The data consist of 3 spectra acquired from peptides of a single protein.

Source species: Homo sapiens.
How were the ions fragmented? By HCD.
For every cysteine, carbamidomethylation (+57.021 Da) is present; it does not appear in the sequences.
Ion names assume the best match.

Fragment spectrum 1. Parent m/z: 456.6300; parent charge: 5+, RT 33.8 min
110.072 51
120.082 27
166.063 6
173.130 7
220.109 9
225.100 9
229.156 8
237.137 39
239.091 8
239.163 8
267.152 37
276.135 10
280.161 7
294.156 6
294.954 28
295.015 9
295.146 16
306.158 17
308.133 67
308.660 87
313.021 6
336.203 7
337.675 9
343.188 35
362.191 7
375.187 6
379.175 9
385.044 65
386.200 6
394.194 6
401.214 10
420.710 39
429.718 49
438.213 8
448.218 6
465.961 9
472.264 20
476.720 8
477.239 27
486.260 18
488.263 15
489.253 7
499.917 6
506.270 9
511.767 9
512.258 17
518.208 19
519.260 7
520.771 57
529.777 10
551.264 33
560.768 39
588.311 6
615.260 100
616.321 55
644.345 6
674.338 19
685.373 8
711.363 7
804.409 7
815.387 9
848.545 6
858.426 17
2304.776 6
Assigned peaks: y5+ (518.208), y6+ (615.260), y6++ (308.133), y8+ (815.387), y9++ (476.720), y11++ (560.768), b2+ (237.137), b3+ (336.203), b5++ (294.156), b6+ (674.338), b6++ (337.675), b7++ (386.200), b8+ (858.426), b8++ (429.718), b9++ (486.260), b10++ (529.777), y6-CH4SO+ (551.264), y6-CH4SO++ (276.135), b8-H2O++ (420.710), b10-H2O++ (520.771), internal HS (225.100), internal PAH (306.158), internal PGSH (379.175), internal VNHS (438.213), imm H (110.072)
Proposed peptide: VHVNHSPSISTPAHSIPGSHAM(ox) (0.99)

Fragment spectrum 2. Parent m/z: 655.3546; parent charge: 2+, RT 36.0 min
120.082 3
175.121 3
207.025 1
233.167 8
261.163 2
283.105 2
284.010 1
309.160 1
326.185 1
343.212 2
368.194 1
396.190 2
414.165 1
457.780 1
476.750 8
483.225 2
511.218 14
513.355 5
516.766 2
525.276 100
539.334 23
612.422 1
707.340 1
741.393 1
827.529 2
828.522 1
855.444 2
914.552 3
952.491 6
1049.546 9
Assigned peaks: y1+ (175.121), y3+ (343.212), y5+ (539.334), y7+ (741.393), y8+ (855.444), y9+ (952.491), y9++ (476.750), y10+ (1049.546), y10++ (525.276), b2+ (261.163), y3-NH3+ (326.185), y10-NH3++ (516.766), a2+ (233.167), internal PPN (309.160), internal PPNS (396.190), internal PNSD (414.165), internal PPNSD (511.218), imm F (120.082)
Proposed peptide: FIPPNSDPVPAR (0.99)

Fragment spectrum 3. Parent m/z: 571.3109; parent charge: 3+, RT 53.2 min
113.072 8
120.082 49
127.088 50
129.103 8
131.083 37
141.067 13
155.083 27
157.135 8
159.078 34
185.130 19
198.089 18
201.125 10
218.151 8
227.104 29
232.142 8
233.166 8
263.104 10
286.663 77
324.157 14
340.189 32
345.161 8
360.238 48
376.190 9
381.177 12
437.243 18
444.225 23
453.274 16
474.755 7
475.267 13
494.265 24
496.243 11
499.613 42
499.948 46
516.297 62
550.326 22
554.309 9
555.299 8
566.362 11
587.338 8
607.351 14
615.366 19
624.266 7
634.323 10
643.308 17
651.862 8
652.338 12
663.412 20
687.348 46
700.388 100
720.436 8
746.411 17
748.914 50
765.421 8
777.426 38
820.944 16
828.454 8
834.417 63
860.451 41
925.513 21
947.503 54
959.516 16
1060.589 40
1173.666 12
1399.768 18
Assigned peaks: y3+ (360.238), y4+ (475.267), y5++ (286.663), y6+ (687.348), y7+ (834.417), y8+ (947.503), y9+ (1060.589), y10+ (1173.666), y10++ (587.338), y11++ (651.862), y12+ (1399.768), y12++ (700.388), y13++ (748.914), y13+++ (499.613), y14++ (777.426), y15++ (820.944), b2+ (159.078), b7+ (652.338), b8+ (765.421), y1-H2O+ (129.103), y5-H2O+ (554.309), y5-NH3+ (555.299), b2-H2O+ (141.067), b3-H2O+ (198.089), b7-H2O+ (634.323), a2+ (131.083), internal GP-CO (127.088), internal GP (155.083), internal PE (227.104), internal FD (263.104), internal PPE (324.157), internal PEI (340.189), internal LFD (376.190), internal GPPE (381.177), internal PPEI (437.243), internal PEII (453.274), internal PPEII (550.326), internal PEIIL (566.362), internal PPEIIL (663.412), imm F (120.082), y13+++ M+1 (499.948)
Proposed peptide: ASGPPEIILFDPDGRK (0.99)

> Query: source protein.
Calcium-activated chloride channel regulator 2 (CLCA2, Q9UQC9).

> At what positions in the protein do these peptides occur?
ASGPPEIILFDPDGRK (532-547), VHVNHSPSISTPAHSIPGSHAM (689-710), FIPPNSDPVPAR (887-898).

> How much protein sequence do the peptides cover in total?
They account for 50 of the protein's 943 residues (5%).